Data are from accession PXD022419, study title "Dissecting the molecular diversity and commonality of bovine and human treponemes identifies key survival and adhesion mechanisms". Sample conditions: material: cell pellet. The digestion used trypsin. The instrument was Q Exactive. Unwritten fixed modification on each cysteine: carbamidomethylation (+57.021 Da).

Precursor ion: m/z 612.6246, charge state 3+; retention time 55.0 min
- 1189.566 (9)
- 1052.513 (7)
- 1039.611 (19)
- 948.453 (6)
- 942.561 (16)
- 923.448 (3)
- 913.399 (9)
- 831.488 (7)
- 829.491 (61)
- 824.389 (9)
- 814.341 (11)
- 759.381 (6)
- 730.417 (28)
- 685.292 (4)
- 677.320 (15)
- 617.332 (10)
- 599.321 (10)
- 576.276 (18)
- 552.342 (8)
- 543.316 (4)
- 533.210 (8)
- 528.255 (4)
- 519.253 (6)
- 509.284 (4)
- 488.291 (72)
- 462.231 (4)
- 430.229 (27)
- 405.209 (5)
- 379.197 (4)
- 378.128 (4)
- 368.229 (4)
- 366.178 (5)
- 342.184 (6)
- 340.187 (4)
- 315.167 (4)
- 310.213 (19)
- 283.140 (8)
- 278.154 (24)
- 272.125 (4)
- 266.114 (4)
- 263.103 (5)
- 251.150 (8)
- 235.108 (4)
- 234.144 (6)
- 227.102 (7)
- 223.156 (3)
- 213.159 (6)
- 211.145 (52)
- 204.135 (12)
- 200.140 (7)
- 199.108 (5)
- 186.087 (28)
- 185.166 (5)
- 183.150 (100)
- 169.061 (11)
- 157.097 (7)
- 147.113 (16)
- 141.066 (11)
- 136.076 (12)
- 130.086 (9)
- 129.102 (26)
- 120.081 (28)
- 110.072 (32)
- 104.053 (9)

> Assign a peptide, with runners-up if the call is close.
VGDFDLHEVFTGGGGNSK, confident, 99%

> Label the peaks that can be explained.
[(147.113, "y1"), (234.144, "y2"), (405.209, "y4"), (462.231, "y5"), (519.253, "y6"), (576.276, "y7"), (677.320, "y8"), (824.389, "y9"), (923.448, "y10"), (1052.513, "y11"), (1189.566, "y12"), (157.097, "b2"), (272.125, "b3"), (913.399, "b8"), (130.086, "y1-NH3"), (129.102, "a2"), (366.178, "int. DLH"), (378.128, "int. DFD"), (110.072, "imm H"), (120.081, "imm F")]
Probable second peptide in the scan: ANPIVLEPIMK (2+, m/z 612.86): b2 186.087, y2 278.154, b3 283.140, y4 488.291, y5 617.332, y6 730.417, y7 829.491